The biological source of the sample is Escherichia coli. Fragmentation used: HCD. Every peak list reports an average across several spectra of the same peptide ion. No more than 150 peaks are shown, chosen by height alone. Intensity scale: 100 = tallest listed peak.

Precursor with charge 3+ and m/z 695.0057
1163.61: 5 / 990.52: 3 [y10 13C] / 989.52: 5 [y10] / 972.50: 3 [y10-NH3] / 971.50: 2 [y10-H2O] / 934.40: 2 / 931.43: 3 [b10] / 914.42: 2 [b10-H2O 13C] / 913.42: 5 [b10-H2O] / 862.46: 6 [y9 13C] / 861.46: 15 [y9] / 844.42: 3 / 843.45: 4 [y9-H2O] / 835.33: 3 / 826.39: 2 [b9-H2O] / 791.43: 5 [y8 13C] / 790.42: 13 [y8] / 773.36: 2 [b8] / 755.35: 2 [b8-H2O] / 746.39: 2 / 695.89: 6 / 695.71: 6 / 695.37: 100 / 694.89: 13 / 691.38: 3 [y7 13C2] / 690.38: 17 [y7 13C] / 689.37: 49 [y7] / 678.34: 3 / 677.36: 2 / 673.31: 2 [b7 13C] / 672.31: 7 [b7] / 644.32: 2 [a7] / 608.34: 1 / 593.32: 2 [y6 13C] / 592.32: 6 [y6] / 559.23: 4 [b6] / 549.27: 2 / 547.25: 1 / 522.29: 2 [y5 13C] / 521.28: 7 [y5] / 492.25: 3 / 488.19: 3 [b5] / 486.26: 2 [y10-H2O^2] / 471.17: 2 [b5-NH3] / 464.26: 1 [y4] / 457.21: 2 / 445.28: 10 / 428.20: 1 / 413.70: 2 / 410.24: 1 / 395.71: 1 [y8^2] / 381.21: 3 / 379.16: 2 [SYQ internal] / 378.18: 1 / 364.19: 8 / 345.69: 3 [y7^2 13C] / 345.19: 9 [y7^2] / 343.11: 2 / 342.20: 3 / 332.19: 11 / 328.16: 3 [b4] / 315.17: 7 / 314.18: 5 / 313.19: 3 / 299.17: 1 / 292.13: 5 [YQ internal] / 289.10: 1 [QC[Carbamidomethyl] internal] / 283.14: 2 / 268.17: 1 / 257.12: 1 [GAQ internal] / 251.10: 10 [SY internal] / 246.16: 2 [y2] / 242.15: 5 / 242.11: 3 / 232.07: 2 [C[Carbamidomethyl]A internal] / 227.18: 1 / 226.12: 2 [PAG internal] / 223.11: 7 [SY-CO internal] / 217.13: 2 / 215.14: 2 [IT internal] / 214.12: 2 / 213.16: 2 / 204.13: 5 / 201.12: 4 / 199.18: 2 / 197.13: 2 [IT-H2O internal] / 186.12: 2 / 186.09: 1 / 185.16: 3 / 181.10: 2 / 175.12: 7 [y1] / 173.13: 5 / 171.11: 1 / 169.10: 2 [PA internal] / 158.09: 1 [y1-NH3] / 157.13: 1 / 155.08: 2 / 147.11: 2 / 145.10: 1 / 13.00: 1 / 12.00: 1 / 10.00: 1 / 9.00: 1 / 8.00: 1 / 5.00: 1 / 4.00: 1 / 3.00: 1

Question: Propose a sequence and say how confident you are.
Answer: {"AGAQC[Carbamidomethyl]AITASYQATPAGFAAR": "99%"}

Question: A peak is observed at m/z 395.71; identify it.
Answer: Peak at m/z 395.71, assigned y8^2: the last 8 residues (TPAGFAAR), charge 2+.

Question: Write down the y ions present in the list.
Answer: y1, y2, y4, y5, y6, y7, y8, y9 and y10.

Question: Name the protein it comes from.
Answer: Homocysteine S-methyltransferase (mmuM, Q47690), residues 61 to 81.

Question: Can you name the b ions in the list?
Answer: b4, b5, b6, b7, b8 and b10.